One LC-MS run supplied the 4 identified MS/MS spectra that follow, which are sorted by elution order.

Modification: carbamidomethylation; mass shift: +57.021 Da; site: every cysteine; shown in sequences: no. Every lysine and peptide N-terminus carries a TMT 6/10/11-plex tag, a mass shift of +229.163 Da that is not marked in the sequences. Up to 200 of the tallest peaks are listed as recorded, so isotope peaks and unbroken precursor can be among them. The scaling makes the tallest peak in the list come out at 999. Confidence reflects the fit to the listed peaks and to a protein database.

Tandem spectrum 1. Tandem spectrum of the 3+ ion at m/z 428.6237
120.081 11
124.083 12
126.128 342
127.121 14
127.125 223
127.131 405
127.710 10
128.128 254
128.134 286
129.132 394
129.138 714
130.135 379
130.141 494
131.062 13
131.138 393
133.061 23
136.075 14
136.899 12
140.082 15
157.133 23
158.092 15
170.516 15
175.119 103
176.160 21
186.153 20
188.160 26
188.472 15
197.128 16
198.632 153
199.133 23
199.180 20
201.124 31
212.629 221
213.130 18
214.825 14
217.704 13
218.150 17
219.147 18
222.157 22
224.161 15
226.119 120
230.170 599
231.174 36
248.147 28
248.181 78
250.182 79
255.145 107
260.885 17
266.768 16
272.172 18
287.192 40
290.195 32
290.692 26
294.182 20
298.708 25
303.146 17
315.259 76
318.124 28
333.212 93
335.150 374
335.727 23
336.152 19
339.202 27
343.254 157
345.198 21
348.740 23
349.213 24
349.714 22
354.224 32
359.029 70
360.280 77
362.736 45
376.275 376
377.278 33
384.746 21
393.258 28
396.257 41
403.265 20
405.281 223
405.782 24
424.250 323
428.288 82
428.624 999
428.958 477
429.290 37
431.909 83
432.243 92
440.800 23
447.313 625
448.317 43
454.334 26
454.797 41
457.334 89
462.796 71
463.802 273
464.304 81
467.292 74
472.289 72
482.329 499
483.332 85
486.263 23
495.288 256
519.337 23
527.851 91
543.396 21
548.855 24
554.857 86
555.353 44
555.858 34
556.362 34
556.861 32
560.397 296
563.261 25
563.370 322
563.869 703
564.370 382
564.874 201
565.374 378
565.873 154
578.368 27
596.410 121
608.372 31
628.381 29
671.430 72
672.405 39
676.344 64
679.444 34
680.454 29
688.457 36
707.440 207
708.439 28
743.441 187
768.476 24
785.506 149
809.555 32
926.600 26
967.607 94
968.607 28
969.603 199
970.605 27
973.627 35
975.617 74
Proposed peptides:
* IRPQLAK, probability 99%
Mods: only the fixed ones
Source protein: Kinesin-like protein KIF21A (KIF21A, Q7Z4S6)
Residues: 16-22
Observed mass: 1282.849 Da
Order not shown by the fragments: none
Interpreted peaks:
ion	m/z
precursor(3+)	428.62
reporter	129.14
y2	447.31
whole tag	230.17
b2-NH3	482.33
reporter	130.14
precursor(3+) 13C	428.96
reporter	127.13
reporter	129.13
reporter	131.14
reporter	130.14
y1	376.28
reporter	126.13
y3	560.40
reporter	128.13
reporter	128.13
reporter	127.13
b4-NH3	707.44
b1	343.25
y5	785.51
b3	596.41
b2-NH3 13C	483.33
b2(2+)	250.18
a1	315.26
y4-NH3	671.43
y6-NH3(2+)	462.80
b4(2+)	362.74
y2 13C	448.32
b6(2+)	454.80
precursor(3+) 13C2	429.29
whole tag 13C	231.17
y4	688.46
y1 13C	377.28
b4-NH3(2+)	354.22
b3-NH3(2+)	290.20
b4-NH3 13C	708.44
y5(2+)	393.26
internal-PQL	339.20
b3(2+)	298.71
y5-NH3	768.48
y5-NH3(2+)	384.75
y2(2+)	224.16
reporter	127.12
Likely interfering peptide: GHALLIDCR, 3+, precursor 428.57. Ions: y1 175.12, y2 335.15, b2 424.25, b3 495.29, y4 563.26, b4 608.37, y5 676.34

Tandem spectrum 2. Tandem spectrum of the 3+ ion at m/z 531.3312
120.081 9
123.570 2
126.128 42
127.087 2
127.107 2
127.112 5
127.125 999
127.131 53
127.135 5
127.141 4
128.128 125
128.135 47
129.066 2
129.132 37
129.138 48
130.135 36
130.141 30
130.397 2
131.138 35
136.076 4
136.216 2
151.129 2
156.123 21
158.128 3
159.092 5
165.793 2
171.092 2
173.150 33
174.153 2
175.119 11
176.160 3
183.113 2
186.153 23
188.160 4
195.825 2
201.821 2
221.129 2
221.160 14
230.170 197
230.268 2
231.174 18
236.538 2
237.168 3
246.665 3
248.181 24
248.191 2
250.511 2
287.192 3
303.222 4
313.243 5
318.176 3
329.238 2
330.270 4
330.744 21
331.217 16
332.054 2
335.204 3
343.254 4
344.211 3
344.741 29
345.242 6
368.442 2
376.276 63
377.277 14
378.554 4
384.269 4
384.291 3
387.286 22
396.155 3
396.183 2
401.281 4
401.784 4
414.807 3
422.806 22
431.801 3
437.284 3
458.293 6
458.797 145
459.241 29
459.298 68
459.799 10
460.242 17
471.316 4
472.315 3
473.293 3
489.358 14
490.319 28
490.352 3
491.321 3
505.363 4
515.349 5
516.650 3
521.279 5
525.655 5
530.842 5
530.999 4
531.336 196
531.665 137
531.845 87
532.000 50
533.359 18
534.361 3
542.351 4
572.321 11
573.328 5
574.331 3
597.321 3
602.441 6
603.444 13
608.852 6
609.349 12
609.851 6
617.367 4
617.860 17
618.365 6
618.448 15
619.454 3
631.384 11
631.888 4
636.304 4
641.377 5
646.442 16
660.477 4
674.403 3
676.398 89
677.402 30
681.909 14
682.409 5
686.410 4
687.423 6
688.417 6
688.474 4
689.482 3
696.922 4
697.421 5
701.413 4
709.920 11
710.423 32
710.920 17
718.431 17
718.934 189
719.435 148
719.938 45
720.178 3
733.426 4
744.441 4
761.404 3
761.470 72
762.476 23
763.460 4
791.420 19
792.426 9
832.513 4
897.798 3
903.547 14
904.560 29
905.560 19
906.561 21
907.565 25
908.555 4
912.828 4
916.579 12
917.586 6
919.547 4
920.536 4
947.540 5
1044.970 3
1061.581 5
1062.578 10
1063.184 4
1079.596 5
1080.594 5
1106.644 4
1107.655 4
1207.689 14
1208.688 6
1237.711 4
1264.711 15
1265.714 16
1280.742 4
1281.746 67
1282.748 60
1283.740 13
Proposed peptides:
* TKIDWNK, probability 99%
Mods: only the fixed ones
Observed mass: 1590.972 Da
Order not shown by the fragments: none
Interpreted peaks:
ion	m/z
reporter	127.13
whole tag	230.17
b4(2+)	458.80
reporter	128.13
y3	676.40
b4(2+) 13C	459.30
y1	376.28
reporter	127.13
reporter	129.14
reporter	128.14
reporter	126.13
reporter	129.13
reporter	130.14
reporter	131.14
reporter	130.14
y3 13C	677.40
b2(2+)	344.74
y2	490.32
y4	791.42
whole tag 13C	231.17
b1	331.22
y1 13C	377.28
b4	916.58
y6(2+)	631.38
b4(2+) 13C2	459.80
y4 13C	792.43
b2(2+) 13C	345.24
b6(2+)	608.85
b4 13C	917.59
immonium W	159.09
reporter	127.14
precursor-NH3(3+)	525.66
b3(2+)	401.28
b3(2+) 13C	401.78
b2	688.47
y6(2+) 13C	631.89
a2	660.48
a1	303.22
b2 13C	689.48
y2 13C	491.32
y2-NH3	473.29

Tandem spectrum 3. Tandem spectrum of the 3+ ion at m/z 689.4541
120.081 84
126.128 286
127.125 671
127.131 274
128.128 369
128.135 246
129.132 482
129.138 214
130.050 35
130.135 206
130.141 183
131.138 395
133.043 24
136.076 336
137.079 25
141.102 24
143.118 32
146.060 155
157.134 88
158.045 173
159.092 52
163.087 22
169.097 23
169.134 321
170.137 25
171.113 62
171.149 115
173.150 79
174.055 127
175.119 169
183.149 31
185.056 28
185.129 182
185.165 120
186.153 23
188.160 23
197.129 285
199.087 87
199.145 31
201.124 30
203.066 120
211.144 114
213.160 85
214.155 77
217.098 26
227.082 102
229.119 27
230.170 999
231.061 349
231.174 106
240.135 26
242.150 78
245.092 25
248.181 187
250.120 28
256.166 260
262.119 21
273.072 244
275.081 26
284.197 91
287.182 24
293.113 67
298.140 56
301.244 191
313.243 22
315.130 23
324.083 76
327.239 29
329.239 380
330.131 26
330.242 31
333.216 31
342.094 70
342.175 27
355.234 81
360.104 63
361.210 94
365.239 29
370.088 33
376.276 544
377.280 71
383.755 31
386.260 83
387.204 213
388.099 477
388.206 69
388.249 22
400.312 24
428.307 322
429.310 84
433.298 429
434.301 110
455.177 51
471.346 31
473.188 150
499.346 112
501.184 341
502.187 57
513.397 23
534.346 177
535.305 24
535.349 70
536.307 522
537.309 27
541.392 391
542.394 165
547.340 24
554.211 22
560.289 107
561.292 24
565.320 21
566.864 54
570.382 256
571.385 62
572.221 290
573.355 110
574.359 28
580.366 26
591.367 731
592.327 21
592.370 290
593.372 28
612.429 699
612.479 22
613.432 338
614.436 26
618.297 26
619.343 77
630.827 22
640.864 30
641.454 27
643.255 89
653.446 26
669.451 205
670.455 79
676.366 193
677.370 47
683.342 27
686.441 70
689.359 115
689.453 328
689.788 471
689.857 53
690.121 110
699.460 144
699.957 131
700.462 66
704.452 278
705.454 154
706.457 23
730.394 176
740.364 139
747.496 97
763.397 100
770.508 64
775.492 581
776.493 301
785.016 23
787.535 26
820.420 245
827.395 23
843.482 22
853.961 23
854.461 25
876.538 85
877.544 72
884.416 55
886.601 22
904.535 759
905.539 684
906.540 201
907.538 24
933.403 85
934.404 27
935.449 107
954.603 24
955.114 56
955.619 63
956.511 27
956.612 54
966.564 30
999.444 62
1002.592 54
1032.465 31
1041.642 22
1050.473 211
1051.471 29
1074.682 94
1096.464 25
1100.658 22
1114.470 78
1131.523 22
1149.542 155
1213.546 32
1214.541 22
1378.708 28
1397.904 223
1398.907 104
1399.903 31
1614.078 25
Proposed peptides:
* VGLAVPILSTVAALRK, probability 90%
Mods: only the fixed ones
Source protein: Ubiquitin carboxyl-terminal hydrolase 43 (USP43, Q70EL4)
Residues: 296-311
Observed mass: 2065.340 Da
Order not shown by the fragments: P6-L8, S9-T10, A12-R15
Interpreted peaks:
ion	m/z
whole tag	230.17
reporter	127.13
y1	376.28
reporter	129.13
precursor(3+) 13C	689.79
reporter	131.14
b1	329.24
reporter	128.13
precursor(3+)	689.45
reporter	126.13
reporter	127.13
b4	570.38
reporter	128.14
y11	1397.90
reporter	129.14
reporter	130.14
b5	669.45
a1	301.24
reporter	130.14
y11(2+)	699.46
y11(2+) 13C	699.96
b3	499.35
precursor(3+) 13C2	690.12
whole tag 13C	231.17
y11 13C	1398.91
y8	1074.68
b2	386.26
b5 13C	670.46
y1 13C	377.28
y11(2+) 13C2	700.46
y5-NH3	770.51
b4 13C	571.39
y11 13C2	1399.90
a3	471.35
b1 13C	330.24
a5	641.45
y5	787.54
y6	886.60

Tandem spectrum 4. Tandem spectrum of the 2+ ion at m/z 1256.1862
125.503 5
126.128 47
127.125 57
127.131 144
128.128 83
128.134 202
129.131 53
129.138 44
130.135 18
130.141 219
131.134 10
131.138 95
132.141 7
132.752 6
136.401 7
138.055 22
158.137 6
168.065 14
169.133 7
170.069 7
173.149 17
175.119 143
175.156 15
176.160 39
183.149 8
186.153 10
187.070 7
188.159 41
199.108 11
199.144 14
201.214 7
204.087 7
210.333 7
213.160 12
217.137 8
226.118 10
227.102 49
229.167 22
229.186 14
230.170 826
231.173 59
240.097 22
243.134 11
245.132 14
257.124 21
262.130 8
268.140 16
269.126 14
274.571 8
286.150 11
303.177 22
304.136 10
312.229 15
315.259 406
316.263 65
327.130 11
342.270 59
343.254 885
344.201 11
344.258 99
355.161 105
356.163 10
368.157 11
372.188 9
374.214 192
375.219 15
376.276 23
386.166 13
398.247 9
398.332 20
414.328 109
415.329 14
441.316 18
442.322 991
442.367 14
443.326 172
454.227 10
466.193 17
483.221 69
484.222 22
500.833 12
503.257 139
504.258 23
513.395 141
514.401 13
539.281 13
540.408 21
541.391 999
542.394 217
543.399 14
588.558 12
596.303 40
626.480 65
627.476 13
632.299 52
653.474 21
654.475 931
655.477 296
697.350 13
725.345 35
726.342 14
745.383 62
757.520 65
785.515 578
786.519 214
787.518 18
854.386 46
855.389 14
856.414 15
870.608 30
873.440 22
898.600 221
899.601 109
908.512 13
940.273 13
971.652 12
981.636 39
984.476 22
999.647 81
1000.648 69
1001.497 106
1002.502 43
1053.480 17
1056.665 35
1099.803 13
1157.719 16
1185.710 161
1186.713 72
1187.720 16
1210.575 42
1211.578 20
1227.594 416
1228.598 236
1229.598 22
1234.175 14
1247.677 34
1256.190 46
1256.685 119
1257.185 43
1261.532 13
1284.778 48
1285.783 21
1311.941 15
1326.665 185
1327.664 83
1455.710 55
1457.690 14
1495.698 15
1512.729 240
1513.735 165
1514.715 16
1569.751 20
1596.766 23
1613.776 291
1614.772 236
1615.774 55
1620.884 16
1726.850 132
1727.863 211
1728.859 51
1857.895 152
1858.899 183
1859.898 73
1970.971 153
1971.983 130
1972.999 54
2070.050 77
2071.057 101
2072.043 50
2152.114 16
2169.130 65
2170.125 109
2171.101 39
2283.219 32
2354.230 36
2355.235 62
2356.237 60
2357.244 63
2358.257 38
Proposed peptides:
* IVVLMLTGEVPEQQLEEAQR, probability 99%
Mods: only the fixed ones
Source protein: Collagen alpha-3(VI) chain (COL6A3, P12111)
Residues: 2738-2757
Observed mass: 2510.358 Da
Order not shown by the fragments: P11-E12
Interpreted peaks:
ion	m/z
b3	541.39
b2	442.32
b4	654.48
b1	343.25
whole tag	230.17
b5	785.52
y10	1227.59
a1	315.26
b4 13C	655.48
y14	1613.78
y13	1512.73
y10 13C	1228.60
y14 13C	1614.77
b6	898.60
reporter	130.14
b3 13C	542.39
b5 13C	786.52
y15 13C	1727.86
reporter	128.13
y3	374.21
y11	1326.67
y16 13C	1858.90
b2 13C	443.33
y13 13C	1513.74
b9	1185.71
y17	1970.97
y16	1857.90
reporter	127.13
y1	175.12
a3	513.40
y4	503.26
y15	1726.85
y17 13C	1971.98
precursor(2+) 13C	1256.69
a2	414.33
b6 13C	899.60
y19 13C	2170.13
y8	1001.50
internal-PEQ	355.16
y18 13C	2071.06
b1 13C	344.26
reporter	131.14
y11 13C	1327.66
reporter	128.13
b7	999.65
y18	2070.05
y16 13C2	1859.90
b9 13C	1186.71
internal-PEQQ	483.22
b7 13C	1000.65
a4	626.48
a5	757.52
y19	2169.13
a1 13C	316.26
y6	745.38
whole tag 13C	231.17
reporter	127.13
y12	1455.71
y14 13C2	1615.77
y17 13C2	1973.00
reporter	129.13
y5	632.30
y15 13C2	1728.86
internal-PE	227.10
b10	1284.78
reporter	126.13
precursor(2+)	1256.19
reporter	129.14
y8 13C	1002.50
precursor(2+) 13C2	1257.19
y10-NH3	1210.58
internal-PEQQL	596.30
b7-H2O	981.64
internal-PEQQLE	725.35
b8	1056.67
precursor-NH3(2+)	1247.68
a6	870.61
y4 13C	504.26
y10 13C2	1229.60
y8-NH3	984.48
y2	303.18
y7	873.44
internal-PEQQ 13C	484.22
b10 13C	1285.78
internal-QQ	257.12
y10-NH3 13C	1211.58
b5 13C2	787.52
reporter	130.14
b9 13C2	1187.72
a9	1157.72
y3 13C	375.22
y13-NH3	1495.70
y7-NH3	856.41
internal-VVL	312.23
a2 13C	415.33
internal-LM	245.13
b3 13C2	543.40
internal-VV	199.14
a3 13C	514.40
internal-EQQ	386.17
internal-VL	213.16
a7	971.65
internal-EQQ-H2O	368.16
y2-NH3	286.15
internal-VLM	344.20
internal-PE-CO	199.11
internal-LE	243.13
internal-VPEQ	454.23
reporter	131.13
internal-PEQ 13C	356.16
internal-LM-CO	217.14
reporter 13C	132.14
internal-GE	187.07

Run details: In terms of species, the sample is from Homo sapiens. The sample: material: lung tissue; clinical group: never-smoker lung adenocarcinoma without EGFR or ALK alteration; extract: tryptic peptides, high-pH reversed-phase fraction, global proteome; fraction: 22. Proteins were digested with trypsin. Instrument = Q Exactive; fragmentation = HCD.